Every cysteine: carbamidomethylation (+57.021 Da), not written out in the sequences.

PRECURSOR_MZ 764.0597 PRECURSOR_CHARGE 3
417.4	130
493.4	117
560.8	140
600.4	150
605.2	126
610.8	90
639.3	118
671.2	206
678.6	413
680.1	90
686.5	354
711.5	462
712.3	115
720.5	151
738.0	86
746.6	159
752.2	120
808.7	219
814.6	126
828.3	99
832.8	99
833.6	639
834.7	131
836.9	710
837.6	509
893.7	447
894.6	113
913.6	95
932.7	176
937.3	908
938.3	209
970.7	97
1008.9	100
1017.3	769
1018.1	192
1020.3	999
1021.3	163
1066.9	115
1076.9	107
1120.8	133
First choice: GTVCSLGSHDGVGMVFGK(+8.01)PIAGK(+8.01)
Reliability: 0.99
Other candidates: none
Modifications: a heavy SILAC label on K18 and a heavy SILAC label on K23
Mass error: -0.3 ppm
From protein: Type II NADH:quinone oxidoreductase (SAV0941, Q99VE0)
Position in protein: 351-373
Organism: Staphylococcus aureus
Order not shown by the fragments: G1-T2, S8-D10, G13-M14, G17-K18, P19-K23
Interpreted peaks: y19(2+) at 937.3; y20(2+) at 1017.3; y17(2+) at 836.9; y8 at 833.6; y21(3+) at 711.5; y18(2+) at 893.7; y20(3+) at 678.6; y7 at 686.5; y16(2+) at 808.7; y9 at 932.7; b15-H2O(2+) at 720.5; b6-H2O or b18(3+) at 600.4; y11(2+) at 560.8; y11 at 1120.8; y8 M+1 at 834.7; y8(2+) at 417.4; y13(2+) at 639.3; y5 at 493.4; y21(2+) at 1066.9; y12(2+) at 610.8; b14(2+) at 680.1

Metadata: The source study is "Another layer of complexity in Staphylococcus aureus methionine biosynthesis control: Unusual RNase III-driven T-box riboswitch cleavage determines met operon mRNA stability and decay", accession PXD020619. Source organism: Staphylococcus aureus subsp. aureus str. Newman. Recorded for this sample: strain: Newman; material: cells; medium: chemically defined medium without methionine; treatment: methionine addition after methionine deprivation; dose: 10 mM methionine. The protein sample was treated with trypsin for digestion. MS2 resolution: low (0.5 m/z tolerance).